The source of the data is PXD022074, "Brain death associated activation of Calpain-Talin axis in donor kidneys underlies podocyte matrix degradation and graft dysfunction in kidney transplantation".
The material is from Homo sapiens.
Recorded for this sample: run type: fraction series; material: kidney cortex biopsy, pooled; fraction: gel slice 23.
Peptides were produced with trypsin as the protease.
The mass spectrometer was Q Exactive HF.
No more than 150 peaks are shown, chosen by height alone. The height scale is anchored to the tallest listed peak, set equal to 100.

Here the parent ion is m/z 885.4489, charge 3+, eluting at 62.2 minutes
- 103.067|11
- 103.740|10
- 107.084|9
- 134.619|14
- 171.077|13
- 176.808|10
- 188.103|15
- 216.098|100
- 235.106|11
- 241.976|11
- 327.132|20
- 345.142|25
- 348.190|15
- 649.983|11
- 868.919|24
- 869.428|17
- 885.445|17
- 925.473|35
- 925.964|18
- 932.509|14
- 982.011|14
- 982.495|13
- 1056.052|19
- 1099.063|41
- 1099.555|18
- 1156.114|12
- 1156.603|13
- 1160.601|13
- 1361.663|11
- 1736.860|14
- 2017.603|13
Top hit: NTEISFILGQEFDEVTADDRKVK
Certainty: fairly confident
Molecular formula: C116H184N30O41
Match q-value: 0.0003
Observed mass: 2653.325 Da
Peak annotations: 188.10 = a2, 216.10 = b2, 327.13 = b3-H2O, 345.14 = b3, 348.19 = int(ISF), 868.92 = y15^2+, 869.43 = y15^2+ isotope, 885.45 = p^3+, 925.47 = y16^2+, 932.51 = y8, 982.01 = y17^2+, 1099.06 = y19^2+, 1099.56 = y19^2+ isotope, 1361.66 = b12-H2O, 1736.86 = y15